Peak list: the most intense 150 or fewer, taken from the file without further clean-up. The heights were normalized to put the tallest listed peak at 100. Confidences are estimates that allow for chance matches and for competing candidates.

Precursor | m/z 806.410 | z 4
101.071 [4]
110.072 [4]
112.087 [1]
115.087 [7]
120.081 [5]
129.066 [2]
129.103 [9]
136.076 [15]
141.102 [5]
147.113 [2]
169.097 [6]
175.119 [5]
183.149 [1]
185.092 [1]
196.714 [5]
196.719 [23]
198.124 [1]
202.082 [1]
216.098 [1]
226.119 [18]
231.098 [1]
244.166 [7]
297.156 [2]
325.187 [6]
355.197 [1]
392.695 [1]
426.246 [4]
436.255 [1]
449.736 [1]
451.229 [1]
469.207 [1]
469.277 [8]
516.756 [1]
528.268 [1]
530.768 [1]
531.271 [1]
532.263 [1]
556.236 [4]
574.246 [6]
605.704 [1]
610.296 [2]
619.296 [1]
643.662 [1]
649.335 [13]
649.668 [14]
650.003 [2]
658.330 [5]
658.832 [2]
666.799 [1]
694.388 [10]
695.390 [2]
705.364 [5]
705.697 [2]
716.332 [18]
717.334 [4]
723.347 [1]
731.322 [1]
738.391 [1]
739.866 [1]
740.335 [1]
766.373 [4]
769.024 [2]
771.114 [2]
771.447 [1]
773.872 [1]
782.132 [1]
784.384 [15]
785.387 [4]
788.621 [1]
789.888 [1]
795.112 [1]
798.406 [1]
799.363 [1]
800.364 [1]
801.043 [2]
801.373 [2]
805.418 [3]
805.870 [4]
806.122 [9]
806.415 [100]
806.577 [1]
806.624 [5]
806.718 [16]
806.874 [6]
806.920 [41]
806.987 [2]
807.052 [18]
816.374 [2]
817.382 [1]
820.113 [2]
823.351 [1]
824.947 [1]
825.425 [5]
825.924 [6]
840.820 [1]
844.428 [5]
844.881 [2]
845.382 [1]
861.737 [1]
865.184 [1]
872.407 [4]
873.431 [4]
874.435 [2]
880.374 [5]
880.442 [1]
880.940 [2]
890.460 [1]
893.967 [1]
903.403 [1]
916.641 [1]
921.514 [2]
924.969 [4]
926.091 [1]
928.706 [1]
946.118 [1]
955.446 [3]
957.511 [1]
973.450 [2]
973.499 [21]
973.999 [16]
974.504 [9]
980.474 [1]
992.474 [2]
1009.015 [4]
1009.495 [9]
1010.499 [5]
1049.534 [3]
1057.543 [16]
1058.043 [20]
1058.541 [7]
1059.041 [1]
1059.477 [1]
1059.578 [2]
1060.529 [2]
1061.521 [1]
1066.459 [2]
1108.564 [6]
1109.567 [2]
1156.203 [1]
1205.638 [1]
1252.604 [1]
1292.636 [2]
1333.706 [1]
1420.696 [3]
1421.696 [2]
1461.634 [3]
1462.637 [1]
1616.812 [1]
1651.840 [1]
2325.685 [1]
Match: SPSSSQPLPQVPAPAQSQTQFHVQPQPQPK at M+1 (very likely, 90%)
Calculated monoisotopic mass: 3220.6265 Da; Explained intensity: 42%; Protein's organism: Homo sapiens; Observed mass: 3221.611 Da (M+1 peak)
Assigned peaks:
- Q immonium, 101.071
- H immonium, 110.072
- F immonium, 120.081
- y(1)-18, 129.103
- int. PA-28, 141.102
- y(1), 147.113
- int. PA, 169.097
- b(2), 185.092
- int. QP-28, 198.124
- int. SQ, 216.098
- int. QP, 226.119
- y(2), 244.166
- int. PAQ, 297.156
- int. PQV, 325.187
- y(3)-17, 355.197
- int. QPLP, 436.255
- int. QPQP, 451.229
- y(4), 469.277
- b(6)-18, 556.236
- b(6), 574.246
- y(17)^3, 649.335
- y(17)^3 iso1, 649.668
- y(17)^3 iso2, 650.003
- y(6), 694.388
- y(6) iso1, 695.390
- y(19)^3, 705.364
- y(19)^3 iso1, 705.697
- y(20)^3, 738.391
- b(8)-18, 766.373
- b(8), 784.384
- b(8) iso1, 785.387
- y(14)^2, 825.425
- y(14)^2 iso1, 825.924
- y(15)-18^2, 880.442
- y(15)-18^2 iso1, 880.940
- y(8), 921.514
- y(16)^2, 924.969
- y(17)^2, 973.499
- y(17)^2 iso1, 973.999
- y(17)^2 iso2, 974.504
- b(10)-17, 992.474
- y(18)^2, 1009.015
- b(10), 1009.495
- b(10) iso1, 1010.499
- y(19)^2, 1057.543
- y(19)^2 iso1, 1058.043
- y(19)^2 iso2, 1058.541
- y(19)^2 iso3, 1059.041
- b(11), 1108.564
- b(11) iso1, 1109.567
- y(11), 1333.706

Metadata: Taxon: Homo sapiens. Recorded for this sample: strain: HEK293; material: cells; fraction: 07. Peptides were generated by digestion with trypsin. Fragmentation: HCD.